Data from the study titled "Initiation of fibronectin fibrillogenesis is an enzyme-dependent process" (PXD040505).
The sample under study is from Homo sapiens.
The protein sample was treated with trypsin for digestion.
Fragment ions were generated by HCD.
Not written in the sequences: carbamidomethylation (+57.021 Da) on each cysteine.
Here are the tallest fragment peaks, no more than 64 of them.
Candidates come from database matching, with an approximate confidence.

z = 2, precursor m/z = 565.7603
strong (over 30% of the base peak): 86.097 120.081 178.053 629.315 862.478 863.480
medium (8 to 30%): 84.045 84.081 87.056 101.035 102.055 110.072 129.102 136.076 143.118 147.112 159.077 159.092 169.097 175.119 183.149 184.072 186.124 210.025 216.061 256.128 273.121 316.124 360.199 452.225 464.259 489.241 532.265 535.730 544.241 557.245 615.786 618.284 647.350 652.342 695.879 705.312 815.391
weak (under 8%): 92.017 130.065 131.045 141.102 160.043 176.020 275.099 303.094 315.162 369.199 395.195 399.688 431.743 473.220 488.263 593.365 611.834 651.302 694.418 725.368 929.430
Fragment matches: y1 +R = 175.119; y3 +GH = 369.199; y4 +Y = 532.265; y5 +P = 629.315; y5^2 = 315.162; y6 +W = 815.391; y7 +N = 929.430; b1 +[Carbamyl]-S = 131.045; b3 +AN = 316.124; y6-17^2 = 399.688; b2-18 = 184.072; precursor-17^2 = 557.245; imm(N) = 87.056; imm(H) = 110.072; imm(Y) = 136.076; imm(W) = 159.092
Match: [Carbamyl]-SANWPYGHR
Estimated confidence: probable
Other contenders: none found
Modifications: carbamylation on the N-terminus
Elemental formula: C50H67N17O14
Calculated mass: 1129.5053 Da
Precursor error: +0.6 ppm
Intensity explained: 31%
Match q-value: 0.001
Protein match: Lysyl oxidase homolog 3 (LOXL3, P58215)
Observed mass: 1129.506 Da
Order not shown by the fragments: G7-H8